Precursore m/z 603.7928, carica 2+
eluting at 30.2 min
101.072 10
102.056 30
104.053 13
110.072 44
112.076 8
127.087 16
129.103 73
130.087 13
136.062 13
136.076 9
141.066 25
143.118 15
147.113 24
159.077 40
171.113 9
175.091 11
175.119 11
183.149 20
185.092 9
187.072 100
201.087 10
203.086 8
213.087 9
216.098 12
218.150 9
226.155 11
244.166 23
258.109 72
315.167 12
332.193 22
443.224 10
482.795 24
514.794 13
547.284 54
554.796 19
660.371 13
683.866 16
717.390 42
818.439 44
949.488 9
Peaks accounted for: 147.113 -> y1, 218.150 -> y2, 332.193 -> y3, 547.284 -> y5, 660.371 -> y6, 717.390 -> y7, 818.439 -> y8, 187.072 -> b2, 258.109 -> b3, 129.103 -> y1-H2O, 130.087 -> y1-NH3, 315.167 -> y3-NH3, 443.224 -> y4-NH3, 159.077 -> a2, 143.118 -> GI-CO internal, 171.113 -> GI internal, 175.091 -> AM-CO internal, 201.087 -> EA internal, 203.086 -> AM internal, 216.098 -> SQ internal, 101.072 -> imm(Q), 102.056 -> imm(E), 104.053 -> imm(M)
Possible sequences:
1. GEAMTGISQNAK: 99%
Modifications: none
Error: +0.0 ppm
Intensity explained: 70%
Backbone bonds with an ion: 9 of 11
Species: Homo sapiens
Measured neutral mass: 1205.571 Da
Residues whose order the peaks leave open: G1-E2, S8-Q9

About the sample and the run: Sample origin: Homo sapiens. Sample conditions: material: primary macrophages; treatment: uninfected; time: 6 h; extract: phosphopeptide enrichment (iron affinity); method: Q Exactive positive DDA top10 HCD, 110 min gradient. Fragmentation used: HCD.